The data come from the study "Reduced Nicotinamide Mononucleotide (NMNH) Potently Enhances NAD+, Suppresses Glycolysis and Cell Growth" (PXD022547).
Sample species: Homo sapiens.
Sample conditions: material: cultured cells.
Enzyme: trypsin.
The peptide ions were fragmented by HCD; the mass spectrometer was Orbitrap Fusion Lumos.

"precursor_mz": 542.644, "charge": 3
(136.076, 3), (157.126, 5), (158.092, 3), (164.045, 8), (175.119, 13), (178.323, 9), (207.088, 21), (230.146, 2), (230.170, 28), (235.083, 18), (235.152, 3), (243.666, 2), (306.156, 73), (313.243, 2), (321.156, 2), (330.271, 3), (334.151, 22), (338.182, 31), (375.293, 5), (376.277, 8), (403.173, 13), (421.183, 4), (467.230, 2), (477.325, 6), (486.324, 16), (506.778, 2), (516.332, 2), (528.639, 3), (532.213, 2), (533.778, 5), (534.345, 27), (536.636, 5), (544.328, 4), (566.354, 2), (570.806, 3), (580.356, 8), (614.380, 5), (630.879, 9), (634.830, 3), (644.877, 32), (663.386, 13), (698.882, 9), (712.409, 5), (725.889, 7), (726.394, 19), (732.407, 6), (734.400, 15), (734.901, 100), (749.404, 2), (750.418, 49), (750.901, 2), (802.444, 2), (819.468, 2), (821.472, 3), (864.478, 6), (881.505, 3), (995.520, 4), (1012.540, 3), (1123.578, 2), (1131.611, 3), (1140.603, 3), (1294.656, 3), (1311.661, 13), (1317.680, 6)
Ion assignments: 175.119: y1 +R; 338.182: y2 +Y; 467.230: y3 +E; 881.505: y5 +GK[+229.1629]; 1012.540: y6 +M; 506.778: y6^2; 1140.603: y7 +Q; 570.806: y7^2; 634.830: y8^2 +Q; 486.324: b2 +K[+229.1629]Q; 243.666: b2^2; 614.380: b3 +Q; 802.444: b5 +MG; 580.356: b6^2 +K[+229.1629]; 644.877: b7^2 +E; 158.092: y1-17; 321.156: y2-17; 864.478: y5-17; 995.520: y6-17; 1123.578: y7-17; 235.152: b2-17^2; 330.271: a1; 536.636: parent-18^3; 544.328: int(GK[+229.1629]E); 136.076: imm. Y; 230.170: intact tag
Rank 1: K[+229.1629]QQMGK[+229.1629]EYR - favoured, 75%; else [+229.1629]-KQQMGK[+229.1629]EYR - outside chance, 25%
From protein: 14-3-3 protein beta/alpha (YWHAB, P31946)
Location: 77-85
Protein's organism: Homo sapiens
Measured neutral mass: 1624.910 Da